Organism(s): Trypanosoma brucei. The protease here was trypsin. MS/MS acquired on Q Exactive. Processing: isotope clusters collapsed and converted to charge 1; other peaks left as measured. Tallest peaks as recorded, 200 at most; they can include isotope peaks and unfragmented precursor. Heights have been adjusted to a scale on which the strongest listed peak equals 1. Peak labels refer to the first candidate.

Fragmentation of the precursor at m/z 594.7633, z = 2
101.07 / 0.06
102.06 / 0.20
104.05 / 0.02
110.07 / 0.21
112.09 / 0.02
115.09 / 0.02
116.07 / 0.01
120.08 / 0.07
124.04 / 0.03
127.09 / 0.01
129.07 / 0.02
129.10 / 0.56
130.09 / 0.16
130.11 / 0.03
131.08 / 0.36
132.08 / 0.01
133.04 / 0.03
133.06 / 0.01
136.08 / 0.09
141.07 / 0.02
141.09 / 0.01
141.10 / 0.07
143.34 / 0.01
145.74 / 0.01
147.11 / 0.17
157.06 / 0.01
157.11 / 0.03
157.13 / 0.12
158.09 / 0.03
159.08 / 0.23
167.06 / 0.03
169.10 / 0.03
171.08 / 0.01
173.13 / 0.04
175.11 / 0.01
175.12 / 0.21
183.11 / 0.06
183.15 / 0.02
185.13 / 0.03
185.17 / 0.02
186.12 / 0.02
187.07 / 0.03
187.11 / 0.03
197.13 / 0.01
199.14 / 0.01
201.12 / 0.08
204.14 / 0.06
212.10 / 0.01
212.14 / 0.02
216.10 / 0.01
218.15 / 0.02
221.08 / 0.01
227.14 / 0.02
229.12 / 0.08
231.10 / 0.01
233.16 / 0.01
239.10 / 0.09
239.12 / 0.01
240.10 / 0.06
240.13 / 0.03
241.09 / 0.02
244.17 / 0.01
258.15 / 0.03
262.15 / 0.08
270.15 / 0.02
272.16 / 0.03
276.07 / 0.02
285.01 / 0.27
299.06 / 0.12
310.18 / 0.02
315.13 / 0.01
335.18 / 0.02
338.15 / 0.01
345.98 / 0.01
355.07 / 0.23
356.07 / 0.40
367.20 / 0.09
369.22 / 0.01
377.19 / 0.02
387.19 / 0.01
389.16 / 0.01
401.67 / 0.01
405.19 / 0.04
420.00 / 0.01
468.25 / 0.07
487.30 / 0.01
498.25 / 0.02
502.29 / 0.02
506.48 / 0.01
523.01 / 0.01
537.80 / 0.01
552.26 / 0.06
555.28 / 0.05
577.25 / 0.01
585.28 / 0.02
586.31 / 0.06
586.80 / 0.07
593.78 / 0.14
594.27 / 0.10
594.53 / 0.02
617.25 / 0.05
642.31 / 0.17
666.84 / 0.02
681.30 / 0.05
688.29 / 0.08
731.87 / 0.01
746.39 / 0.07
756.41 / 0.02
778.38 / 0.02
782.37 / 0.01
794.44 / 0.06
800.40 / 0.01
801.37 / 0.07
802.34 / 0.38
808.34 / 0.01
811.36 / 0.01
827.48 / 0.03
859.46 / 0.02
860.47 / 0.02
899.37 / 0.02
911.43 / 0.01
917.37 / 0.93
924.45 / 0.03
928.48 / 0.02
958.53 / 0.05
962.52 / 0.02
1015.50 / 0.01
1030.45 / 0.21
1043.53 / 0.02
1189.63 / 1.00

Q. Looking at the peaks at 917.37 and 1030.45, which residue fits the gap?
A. For a gap of 113.08, the match is leucine or isoleucine (L/I), with residue mass 113.08.

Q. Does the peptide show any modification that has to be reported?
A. Yes. Modification entry: carbamidomethylation on C5.

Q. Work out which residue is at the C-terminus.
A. K, that is, lysine.

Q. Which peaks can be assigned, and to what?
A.
  147.11 y1 +K
  310.18 y2 +Y
  367.20 y3 +G
  468.25 y4 +T
  555.28 y5 +S
  642.31 y6 +S
  802.34 y7 +C[Carbamidomethyl]
  401.67 y7++
  917.37 y8 +D
  1030.45 y9 +I
  159.08 b2 +SA
  272.16 b3 +I
  387.19 b4 +D
  129.10 y1-H2O
  130.09 y1-NH3
  899.37 y8-H2O
  141.07 b2-H2O
  131.08 a2
  244.17 a3
  133.04 immonium C(cam)
  136.08 immonium Y
  130.11 y1-H2O isotope

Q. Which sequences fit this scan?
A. SAIDC[Carbamidomethyl]SSTGYK
Est. probability: 99%

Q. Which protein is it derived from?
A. 65 kDa invariant surface glycoprotein (10C8.460, Q587F0), residues 197 to 207.